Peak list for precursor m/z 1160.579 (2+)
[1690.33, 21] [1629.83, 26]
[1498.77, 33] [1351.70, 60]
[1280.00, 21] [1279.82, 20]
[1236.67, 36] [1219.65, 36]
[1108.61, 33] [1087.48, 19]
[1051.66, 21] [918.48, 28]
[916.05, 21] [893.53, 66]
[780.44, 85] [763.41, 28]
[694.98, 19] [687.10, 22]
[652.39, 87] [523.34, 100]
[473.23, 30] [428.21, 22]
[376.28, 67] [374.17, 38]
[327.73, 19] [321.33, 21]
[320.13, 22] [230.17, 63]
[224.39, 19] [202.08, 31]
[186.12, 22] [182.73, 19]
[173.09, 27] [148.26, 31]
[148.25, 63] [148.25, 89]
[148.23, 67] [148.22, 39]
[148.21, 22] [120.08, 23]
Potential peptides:
1) ATSNVFAMFDQSQIQEFK(+229.16) (prob. 0.99)
Modifications: a TMT 6/10/11-plex tag on K18
Monoisotopic mass: 2319.1408 Da
Matched intensity: 56%
Order taken from the database: A1-T2, S3-N4, F6-M8, S12-Q13
Assigned peaks: 120.08 immonium F | 173.09 b2 | 202.08 SN internal | 230.17 cleaved tag | 374.17 b4 | 376.28 y1 | 473.23 b5 | 523.34 y2 | 652.39 y3 | 763.41 y4-NH3 | 780.44 y4 | 893.53 y5 | 1108.61 y7 | 1219.65 y8-NH3 | 1236.67 y8 | 1351.70 y9 | 1498.77 y10

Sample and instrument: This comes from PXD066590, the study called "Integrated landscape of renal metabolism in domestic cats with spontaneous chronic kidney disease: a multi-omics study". Sample organism: Felis catus. Recorded for this sample: material: kidney cortex. Proteins were subjected to digestion with trypsin. The mass spectrometer was Orbitrap Fusion Lumos.